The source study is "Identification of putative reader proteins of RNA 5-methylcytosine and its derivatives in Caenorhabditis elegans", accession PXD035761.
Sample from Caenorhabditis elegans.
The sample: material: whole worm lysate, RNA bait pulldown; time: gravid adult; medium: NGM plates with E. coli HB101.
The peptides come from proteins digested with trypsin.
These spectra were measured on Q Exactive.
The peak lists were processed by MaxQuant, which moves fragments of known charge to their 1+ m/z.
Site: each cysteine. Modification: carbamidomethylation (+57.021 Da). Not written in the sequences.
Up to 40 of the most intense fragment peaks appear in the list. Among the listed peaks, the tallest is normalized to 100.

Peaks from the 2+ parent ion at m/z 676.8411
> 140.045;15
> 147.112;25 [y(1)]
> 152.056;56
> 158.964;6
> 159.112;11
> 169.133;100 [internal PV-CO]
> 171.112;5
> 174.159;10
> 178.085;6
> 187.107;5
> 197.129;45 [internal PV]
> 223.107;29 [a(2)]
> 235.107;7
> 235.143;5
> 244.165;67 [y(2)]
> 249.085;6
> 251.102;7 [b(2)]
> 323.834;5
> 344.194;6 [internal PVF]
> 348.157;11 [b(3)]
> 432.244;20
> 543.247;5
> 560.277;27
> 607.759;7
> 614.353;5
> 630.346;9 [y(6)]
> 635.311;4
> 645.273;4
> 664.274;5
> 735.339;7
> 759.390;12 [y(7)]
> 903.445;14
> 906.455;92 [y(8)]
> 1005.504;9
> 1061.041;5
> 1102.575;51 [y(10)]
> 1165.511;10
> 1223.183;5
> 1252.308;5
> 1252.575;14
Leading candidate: YSPVFEASEVPK
Conf.: secure, 99%
Elemental formula: C63H93N13O20
Monoisotopic mass: 1351.6660 Da
Intensity explained: 62%
Backbone bonds with an ion: 7 of 11
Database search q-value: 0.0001
Protein: A-to-I RNA editing regulator adr-1 (adr-1, Q9U3D6)
Organism: Caenorhabditis elegans
Observed mass: 1351.668 Da